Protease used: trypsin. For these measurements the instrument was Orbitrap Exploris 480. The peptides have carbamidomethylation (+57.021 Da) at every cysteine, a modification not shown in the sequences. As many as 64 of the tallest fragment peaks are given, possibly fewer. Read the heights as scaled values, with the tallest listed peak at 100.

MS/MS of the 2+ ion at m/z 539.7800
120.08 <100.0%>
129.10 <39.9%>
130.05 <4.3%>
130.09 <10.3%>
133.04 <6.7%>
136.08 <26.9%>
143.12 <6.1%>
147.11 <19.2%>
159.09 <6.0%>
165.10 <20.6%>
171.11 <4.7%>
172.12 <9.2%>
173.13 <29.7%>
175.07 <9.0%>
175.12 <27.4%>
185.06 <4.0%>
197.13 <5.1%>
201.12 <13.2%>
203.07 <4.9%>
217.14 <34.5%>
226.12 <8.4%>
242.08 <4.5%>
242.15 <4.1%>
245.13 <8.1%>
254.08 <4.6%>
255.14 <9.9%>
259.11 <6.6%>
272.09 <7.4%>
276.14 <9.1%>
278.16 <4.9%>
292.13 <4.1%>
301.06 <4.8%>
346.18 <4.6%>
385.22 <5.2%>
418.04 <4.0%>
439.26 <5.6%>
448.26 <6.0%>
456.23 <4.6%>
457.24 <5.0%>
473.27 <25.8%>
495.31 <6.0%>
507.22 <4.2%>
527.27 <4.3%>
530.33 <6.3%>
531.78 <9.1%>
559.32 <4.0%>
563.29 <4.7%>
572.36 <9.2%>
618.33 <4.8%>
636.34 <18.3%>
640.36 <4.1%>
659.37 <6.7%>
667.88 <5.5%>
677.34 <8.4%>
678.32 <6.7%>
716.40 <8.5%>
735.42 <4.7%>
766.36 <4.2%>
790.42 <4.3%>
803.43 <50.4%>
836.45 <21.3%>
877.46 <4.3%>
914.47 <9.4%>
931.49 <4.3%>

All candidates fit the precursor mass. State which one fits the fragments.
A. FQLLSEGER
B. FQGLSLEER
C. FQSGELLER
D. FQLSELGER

Option C, FQSGELLER. The matched b and y ions number 4 for A, 4 for B, 7 for C and 4 for D.

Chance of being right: 99%
Fragment ions: {"y1+ +R": 175.12, "y4+ +LLE": 530.33, "y5+ +E": 659.37, "y6+ +G": 716.40, "y7+ +S": 803.43, "y8+ +Q": 931.49, "b2+ +FQ": 276.14, "y8-NH3+": 914.47, "y8-H2O++": 457.24, "b2-NH3+": 259.11, "imm. F": 120.08}